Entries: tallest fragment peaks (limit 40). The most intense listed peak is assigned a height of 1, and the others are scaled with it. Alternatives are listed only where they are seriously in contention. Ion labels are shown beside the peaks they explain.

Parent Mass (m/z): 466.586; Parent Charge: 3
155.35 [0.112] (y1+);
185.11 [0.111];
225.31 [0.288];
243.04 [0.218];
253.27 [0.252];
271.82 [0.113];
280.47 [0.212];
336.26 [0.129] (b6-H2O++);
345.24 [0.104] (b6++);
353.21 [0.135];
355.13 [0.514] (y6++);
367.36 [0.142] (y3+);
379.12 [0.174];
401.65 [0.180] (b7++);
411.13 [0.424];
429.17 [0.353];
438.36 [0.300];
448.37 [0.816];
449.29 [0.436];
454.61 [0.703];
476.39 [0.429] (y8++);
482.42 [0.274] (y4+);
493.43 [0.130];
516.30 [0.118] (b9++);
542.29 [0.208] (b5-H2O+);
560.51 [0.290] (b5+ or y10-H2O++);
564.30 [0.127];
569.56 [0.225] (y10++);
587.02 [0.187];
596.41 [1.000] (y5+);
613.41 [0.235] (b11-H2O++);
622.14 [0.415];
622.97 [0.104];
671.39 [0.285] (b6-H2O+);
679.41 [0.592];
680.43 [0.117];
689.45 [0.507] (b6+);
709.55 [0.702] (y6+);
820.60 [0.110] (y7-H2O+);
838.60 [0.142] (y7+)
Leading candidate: EMSVLELNDLVK[+8.0142] (confident, 99%)
Mods: a heavy SILAC label on K12 | Calculated mass: 1396.7363 Da | Bonds covered: 8 of 11 | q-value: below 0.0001 | Source protein: Large ribosomal subunit protein bL12 (rplL, A6QEJ2) | Protein's organism: Staphylococcus aureus | Precursor neutral mass: 1396.736 Da

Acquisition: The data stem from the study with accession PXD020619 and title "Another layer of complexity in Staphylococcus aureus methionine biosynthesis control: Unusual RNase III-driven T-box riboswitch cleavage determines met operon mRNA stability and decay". Species sampled: Staphylococcus aureus subsp. aureus str. Newman. The digestion used trypsin. Fragment masses are of low resolution, good to about 0.5 m/z.